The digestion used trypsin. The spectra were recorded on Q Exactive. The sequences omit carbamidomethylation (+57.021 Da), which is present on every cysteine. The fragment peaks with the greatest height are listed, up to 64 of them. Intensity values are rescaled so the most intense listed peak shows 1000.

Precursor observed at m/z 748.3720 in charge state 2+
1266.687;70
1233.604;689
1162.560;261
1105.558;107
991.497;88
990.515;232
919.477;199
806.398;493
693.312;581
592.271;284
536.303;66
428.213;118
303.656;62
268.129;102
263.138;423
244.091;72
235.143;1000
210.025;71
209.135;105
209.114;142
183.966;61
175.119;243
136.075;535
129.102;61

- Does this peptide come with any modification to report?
  No modification to report.

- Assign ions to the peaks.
  175.119 y1, 592.271 y6, 693.312 y7, 806.398 y8, 919.477 y9, 990.515 y10, 1105.558 y11, 1162.560 y12, 1233.604 y13, 263.138 b2, 235.143 a2, 244.091 internal AGD, 136.075 imm(Y)

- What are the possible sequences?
  YVAGDALITGSTGDR
Certainty: high, 99%

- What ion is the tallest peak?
  Assignment for m/z 235.143: a2, i.e. the first 2 residues (YV), charge 1+, minus CO.

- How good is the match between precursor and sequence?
  Using the theoretical m/z of 748.3730, one obtains an error of -1.3 ppm.

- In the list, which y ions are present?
  y1, y6, y7, y8, y9, y10, y11, y12 and y13.

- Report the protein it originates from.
  PGDYG family protein (WT26_12205, A0A1B4PRY3, Burkholderia cepacia), residues 44 to 58 (shared; other genes: 10).